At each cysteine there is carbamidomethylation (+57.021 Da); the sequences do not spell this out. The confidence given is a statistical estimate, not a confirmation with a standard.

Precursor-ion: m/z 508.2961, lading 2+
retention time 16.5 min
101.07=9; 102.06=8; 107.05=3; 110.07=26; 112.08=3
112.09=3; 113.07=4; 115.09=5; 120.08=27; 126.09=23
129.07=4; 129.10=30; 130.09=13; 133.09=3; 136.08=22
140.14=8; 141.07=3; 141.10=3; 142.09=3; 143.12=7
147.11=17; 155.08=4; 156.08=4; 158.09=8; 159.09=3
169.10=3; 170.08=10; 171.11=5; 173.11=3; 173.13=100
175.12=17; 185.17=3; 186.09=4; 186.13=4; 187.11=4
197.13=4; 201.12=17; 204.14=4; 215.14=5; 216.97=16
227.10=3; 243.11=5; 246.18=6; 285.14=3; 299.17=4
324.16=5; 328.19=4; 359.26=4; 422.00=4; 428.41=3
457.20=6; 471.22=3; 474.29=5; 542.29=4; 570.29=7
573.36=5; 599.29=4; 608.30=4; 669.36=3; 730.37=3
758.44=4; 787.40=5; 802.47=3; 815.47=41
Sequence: SLGGQVDIVK, probability 0.99
Modified residues: none
Molecular formula: C44H78N12O15
Calculated mass: 1014.5710 Da
Precursor mass error: +6.6 ppm
Explained intensity: 46%
Species: Zea mays
Ion assignments:
173.13 a2
815.47 y8
129.10 y1-H2O
147.11 y1
201.12 b2
130.09 y1-NH3
101.07 Q immonium
246.18 y2
243.11 internal GGQ
474.29 y4
573.36 y5
758.44 y7
328.19 internal VDI
359.26 y3
542.29 b6

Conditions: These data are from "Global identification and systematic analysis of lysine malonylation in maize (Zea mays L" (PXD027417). The sample originates from Zea mays. Experimental condition: strain: Qingnong-11; material: young leaves; time: four-leaf stage; setting: greenhouse, 25 °C; extract: anti-malonyllysine antibody enrichment of tryptic peptides. Cleavage enzyme: trypsin. Fragmentation was carried out by HCD, with Q Exactive Plus as the instrument.